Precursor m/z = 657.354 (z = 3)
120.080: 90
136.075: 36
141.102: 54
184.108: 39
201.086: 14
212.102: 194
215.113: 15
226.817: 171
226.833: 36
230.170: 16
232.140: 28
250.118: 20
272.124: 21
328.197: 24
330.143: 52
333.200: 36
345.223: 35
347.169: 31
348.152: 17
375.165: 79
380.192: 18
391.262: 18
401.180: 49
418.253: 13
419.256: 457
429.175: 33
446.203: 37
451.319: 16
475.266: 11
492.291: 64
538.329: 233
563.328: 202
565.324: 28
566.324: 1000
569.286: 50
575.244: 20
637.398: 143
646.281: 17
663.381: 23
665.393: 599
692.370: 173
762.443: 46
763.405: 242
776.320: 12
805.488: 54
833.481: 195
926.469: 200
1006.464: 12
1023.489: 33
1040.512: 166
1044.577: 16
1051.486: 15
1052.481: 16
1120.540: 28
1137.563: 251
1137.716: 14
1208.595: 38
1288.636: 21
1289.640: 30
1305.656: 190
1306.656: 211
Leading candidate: (+304.21)-NFVPAPNYAEAFLGR
Reliability: 99%
Modifications: a TMTpro tag on the N-terminus; Share of listed intensity explained: 90%; Bonds covered: 13 of 14; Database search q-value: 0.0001; Measured neutral mass: 1969.040 Da; Order taken from the database: G14-R15
Peaks accounted for: 232.140: y2 +GR | 345.223: y3 +L | 492.291: y4 +F | 563.328: y5 +A | 692.370: y6 +E | 763.405: y7 +A | 926.469: y8 +Y | 1040.512: y9 +N | 1137.563: y10 +P | 569.286: y10^2 | 1208.595: y11 +A | 1305.656: y12 +P | 419.256: b1 +(+304.21)-N | 566.324: b2 +F | 665.393: b3 +V | 762.443: b4 +P | 833.481: b5 +A | 1044.577: b7 +PN | 215.113: y2-17 | 328.197: y3-17 | 475.266: y4-17 | 1023.489: y9-17 | 1120.540: y10-17 | 1288.636: y12-17 | 391.262: a1 | 538.329: a2 | 637.398: a3 | 805.488: a5 | 184.108: internal-PN-28 | 201.086: internal-AE | 212.102: internal-PN | 272.124: internal-AEA | 330.143: internal-EAF-18 | 348.152: internal-EAF | 375.165: internal-PNY | 380.192: internal-PAPN | 446.203: internal-APNY | 575.244: internal-PNYAE | 646.281: internal-PNYAEA | 120.080: Imm-F | 136.075: Imm-Y | 1289.640: y12-17 iso1 | 1306.656: y12 iso1

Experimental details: The proteins had been digested by trypsin. MS instrument: Orbitrap Fusion Lumos.